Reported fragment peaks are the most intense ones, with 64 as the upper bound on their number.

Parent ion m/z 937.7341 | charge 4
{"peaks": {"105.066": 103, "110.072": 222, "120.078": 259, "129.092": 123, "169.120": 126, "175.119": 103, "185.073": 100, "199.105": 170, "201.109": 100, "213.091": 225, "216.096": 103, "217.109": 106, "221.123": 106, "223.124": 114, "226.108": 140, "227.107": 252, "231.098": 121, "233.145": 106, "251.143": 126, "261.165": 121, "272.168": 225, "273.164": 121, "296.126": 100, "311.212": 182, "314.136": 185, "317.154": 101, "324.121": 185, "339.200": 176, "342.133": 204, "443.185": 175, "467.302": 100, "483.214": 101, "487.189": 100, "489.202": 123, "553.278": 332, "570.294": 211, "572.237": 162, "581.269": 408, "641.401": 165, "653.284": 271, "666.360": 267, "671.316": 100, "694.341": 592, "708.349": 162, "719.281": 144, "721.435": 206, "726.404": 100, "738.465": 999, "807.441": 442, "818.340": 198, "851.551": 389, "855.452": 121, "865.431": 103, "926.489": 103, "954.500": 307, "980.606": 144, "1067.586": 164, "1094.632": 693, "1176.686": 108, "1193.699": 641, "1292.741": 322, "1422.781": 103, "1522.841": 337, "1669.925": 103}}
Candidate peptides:
#1 VESQHIIFIPESQQTPDEFTEVVNEIPAGIKPR (0.90)
Mods: none
Monoisotopic mass: 3746.9156 Da
Precursor mass error: -2.2 ppm
Matched intensity: 56%
Bond coverage: 15 of 32
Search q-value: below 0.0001
Source protein: Alpha/beta hydrolase (cgR_2638, A0AB72VDT0)
Location: 2-34
Observed mass: 3746.907 Da
Fragment ions:
* 738.465 = y7
* 1094.632 = y10
* 1193.699 = y11
* 694.341 = b6
* 807.441 = b7
* 581.269 = b5
* 851.551 = y8
* 1522.841 = y14
* 954.500 = b8
* 666.360 = a6
* 120.078 = imm. F
* 272.168 = y2
* 110.072 = imm. H
* 721.435 = y7-NH3
* 314.136 = internal PES
* 339.200 = internal IPAG
* 641.401 = y6
* 1067.586 = b9
* 980.606 = y9
* 231.098 = internal TE
* 1176.686 = y11-NH3
* 175.119 = y1
* 216.096 = internal SQ
* 1669.925 = y15
* 296.126 = internal PES-H2O

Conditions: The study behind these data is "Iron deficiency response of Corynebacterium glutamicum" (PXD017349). The material is from Corynebacterium glutamicum ATCC 13032. Sample conditions: strain: ATCC 13032; genotype: wild type; material: cells; medium: glucose minimal medium; time: late exponential phase; treatment: regular iron; dose: 36 µM iron. Digestion enzyme: trypsin. Instrument: TripleTOF 6600.